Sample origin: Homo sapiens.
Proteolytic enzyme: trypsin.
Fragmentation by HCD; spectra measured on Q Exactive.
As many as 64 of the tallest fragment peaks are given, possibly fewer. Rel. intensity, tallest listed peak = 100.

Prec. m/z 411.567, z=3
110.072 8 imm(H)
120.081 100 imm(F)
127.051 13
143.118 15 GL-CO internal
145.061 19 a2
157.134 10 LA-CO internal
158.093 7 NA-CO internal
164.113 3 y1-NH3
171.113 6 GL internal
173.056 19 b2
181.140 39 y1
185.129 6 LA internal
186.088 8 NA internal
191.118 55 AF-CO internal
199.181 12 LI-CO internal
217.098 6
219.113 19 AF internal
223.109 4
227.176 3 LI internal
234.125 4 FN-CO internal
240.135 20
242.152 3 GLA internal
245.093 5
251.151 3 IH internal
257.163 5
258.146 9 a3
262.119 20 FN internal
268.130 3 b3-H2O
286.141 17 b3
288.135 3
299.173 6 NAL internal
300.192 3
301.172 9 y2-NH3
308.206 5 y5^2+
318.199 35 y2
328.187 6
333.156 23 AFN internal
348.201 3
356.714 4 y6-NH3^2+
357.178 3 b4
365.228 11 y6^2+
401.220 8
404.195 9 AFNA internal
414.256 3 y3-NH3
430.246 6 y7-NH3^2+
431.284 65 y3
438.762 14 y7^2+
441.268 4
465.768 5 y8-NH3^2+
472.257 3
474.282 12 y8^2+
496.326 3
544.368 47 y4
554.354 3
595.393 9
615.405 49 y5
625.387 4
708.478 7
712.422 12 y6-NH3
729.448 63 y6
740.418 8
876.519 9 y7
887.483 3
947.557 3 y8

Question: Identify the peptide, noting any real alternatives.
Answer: DGLAFNALIHR(+6)
Chance of being right: 0.99